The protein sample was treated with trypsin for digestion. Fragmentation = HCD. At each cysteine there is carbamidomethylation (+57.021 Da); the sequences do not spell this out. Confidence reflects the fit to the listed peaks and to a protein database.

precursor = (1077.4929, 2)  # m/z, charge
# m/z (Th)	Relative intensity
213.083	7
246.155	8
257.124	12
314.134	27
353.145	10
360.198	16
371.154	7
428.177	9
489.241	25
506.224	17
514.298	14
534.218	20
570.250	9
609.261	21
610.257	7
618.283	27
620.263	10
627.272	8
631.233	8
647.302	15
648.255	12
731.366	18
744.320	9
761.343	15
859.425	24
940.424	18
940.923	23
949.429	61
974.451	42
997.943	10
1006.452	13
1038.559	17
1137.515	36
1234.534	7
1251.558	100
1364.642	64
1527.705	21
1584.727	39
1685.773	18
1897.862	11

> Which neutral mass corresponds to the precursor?
2152.971 Da [(m/z − 1.00728) × 2].

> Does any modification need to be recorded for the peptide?
Reportable modification: yes; carbamylation on the N-terminus.

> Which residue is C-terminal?
That is arginine (R).

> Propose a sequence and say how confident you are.
(carb)-VNPDTGYINYDQLEENAR, probability 99%

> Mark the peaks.
246.155	y(2)
257.124	b(2)
314.134	internal PDT
360.198	y(3)
371.154	internal PDTG
428.177	internal NPDT
489.241	y(4)
506.224	internal INYD
534.218	internal PDTGY
570.250	b(5)
609.261	b(6)-H2O
618.283	y(5)
627.272	b(6)
647.302	internal PDTGYI
731.366	y(6)
859.425	y(7)
940.424	y(16)-H2O++
940.923	y(16)-NH3++
949.429	y(16)++
974.451	y(8)
997.943	y(17)-NH3++
1006.452	y(17)++
1137.515	y(9)
1234.534	y(10)-NH3
1251.558	y(10)
1364.642	y(11)
1527.705	y(12)
1584.727	y(13)
1685.773	y(14)
1897.862	y(16)